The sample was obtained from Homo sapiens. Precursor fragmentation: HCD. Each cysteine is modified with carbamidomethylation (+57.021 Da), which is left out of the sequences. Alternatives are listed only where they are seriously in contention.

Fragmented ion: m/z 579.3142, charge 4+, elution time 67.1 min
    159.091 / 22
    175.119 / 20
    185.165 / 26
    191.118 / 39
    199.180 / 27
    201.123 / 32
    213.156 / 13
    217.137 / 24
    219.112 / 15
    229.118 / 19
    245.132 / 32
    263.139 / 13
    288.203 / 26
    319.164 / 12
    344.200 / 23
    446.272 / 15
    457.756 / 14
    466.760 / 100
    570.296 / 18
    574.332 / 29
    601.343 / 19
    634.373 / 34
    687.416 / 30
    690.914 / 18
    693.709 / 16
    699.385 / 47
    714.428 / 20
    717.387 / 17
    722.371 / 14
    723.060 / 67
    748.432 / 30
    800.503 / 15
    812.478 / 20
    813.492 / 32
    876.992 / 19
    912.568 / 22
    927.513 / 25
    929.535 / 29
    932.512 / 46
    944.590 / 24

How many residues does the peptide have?
It has 19 residues.

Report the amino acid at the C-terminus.
Residue: arginine (R).

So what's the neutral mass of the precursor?
M = (m/z − 1.00728) × 4 = 2313.228 Da.

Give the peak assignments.
175.119  y1
288.203  y2
634.373  y10^2
690.914  y11^2
748.432  y12^2
812.478  y13^2
876.992  y14^2
927.513  y15^2
699.385  y17^3
723.060  y18^3
219.112  b2
191.118  a2

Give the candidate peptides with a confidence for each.
- FANQTEKDILLRPELEELR: 0.99